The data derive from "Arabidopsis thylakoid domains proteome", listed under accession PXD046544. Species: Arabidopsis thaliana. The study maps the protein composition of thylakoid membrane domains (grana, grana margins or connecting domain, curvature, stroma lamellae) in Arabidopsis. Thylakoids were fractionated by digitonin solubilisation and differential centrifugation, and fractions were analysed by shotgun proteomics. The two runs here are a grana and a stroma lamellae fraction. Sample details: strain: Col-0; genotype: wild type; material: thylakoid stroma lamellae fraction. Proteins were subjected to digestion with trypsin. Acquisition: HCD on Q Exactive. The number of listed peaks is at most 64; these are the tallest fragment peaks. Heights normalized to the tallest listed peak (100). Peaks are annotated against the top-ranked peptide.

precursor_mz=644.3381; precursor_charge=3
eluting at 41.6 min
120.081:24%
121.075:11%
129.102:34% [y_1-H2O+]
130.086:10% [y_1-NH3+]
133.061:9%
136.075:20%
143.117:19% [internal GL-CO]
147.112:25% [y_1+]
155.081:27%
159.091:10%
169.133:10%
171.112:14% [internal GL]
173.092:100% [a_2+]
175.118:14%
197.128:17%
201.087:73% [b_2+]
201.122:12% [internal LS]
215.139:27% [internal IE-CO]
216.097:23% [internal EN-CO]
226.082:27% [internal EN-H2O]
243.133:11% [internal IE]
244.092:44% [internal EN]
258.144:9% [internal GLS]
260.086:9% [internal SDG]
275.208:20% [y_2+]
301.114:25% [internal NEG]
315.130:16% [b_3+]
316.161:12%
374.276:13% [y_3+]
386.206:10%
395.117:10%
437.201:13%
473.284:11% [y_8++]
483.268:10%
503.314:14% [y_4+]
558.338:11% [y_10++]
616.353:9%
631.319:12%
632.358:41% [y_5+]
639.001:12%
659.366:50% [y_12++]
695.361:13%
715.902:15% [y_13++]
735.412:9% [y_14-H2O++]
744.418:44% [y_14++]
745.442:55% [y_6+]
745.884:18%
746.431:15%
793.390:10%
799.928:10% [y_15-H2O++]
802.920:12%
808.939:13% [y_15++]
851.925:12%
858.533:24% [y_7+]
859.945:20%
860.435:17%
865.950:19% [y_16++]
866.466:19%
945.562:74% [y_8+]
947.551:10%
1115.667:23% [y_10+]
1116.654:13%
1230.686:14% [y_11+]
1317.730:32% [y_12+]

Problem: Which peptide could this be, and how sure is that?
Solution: AENEGLSDGLSLIEEVKK (99%)